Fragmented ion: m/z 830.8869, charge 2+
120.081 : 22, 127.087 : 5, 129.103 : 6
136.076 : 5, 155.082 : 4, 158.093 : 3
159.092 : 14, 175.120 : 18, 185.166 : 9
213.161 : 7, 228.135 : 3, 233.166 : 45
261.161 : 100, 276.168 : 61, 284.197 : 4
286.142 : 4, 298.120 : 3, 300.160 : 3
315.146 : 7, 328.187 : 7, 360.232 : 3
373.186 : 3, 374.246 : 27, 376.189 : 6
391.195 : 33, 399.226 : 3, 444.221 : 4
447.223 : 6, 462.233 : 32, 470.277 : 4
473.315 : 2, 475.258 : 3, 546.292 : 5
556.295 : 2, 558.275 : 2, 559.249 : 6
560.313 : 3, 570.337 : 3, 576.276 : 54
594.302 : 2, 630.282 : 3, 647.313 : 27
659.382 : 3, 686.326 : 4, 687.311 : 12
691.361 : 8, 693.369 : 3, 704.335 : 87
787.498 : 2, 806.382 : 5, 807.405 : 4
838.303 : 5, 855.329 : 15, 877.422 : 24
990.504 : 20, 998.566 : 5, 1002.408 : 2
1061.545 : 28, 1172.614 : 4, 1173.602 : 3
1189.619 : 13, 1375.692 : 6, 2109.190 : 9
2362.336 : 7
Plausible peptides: {"LFIVDAFC(triox)GANADTR": 0.90}
PTMs: trioxidation on C8; Formula: C71H109N19O25S; Matched intensity: 73%; Bond coverage: 12 of 14; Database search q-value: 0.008; Neutral mass: 1659.759 Da
Matched peaks:
m/z 120.081: Imm-F
m/z 158.093: y1-17
m/z 175.120: y1
m/z 185.166: internal-IV-28
m/z 213.161: internal-IV
m/z 233.166: a2
m/z 261.161: b2
m/z 276.168: y2
m/z 286.142: internal-VDA
m/z 328.187: internal-IVD
m/z 360.232: internal-FIV
m/z 373.186: y3-18
m/z 374.246: b3
m/z 391.195: y3
m/z 399.226: internal-IVDA
m/z 444.221: y4-18
m/z 462.233: y4
m/z 473.315: b4
m/z 475.258: internal-FIVD
m/z 559.249: y5-17
m/z 570.337: b5-18
m/z 576.276: y5
m/z 630.282: y6-17
m/z 647.313: y6
m/z 659.382: b6
m/z 686.326: y7-18
m/z 687.311: y7-17
m/z 704.335: y7
m/z 838.303: y8-17
m/z 855.329: y8
m/z 1002.408: y9

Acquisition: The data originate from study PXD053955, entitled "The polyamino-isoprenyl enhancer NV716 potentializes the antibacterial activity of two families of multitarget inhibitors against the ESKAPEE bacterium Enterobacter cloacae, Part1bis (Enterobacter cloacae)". Taxonomy: Enterobacter cloacae. Experimental condition: strain: ATCC 23355; material: cell lysate; extract: streptavidin enrichment of click-labelled proteins. The proteins had been digested by trypsin. These spectra were measured on Q Exactive Plus. These are deconvoluted peaks, so an ion of higher charge, the precursor included, can appear at its 1+ m/z.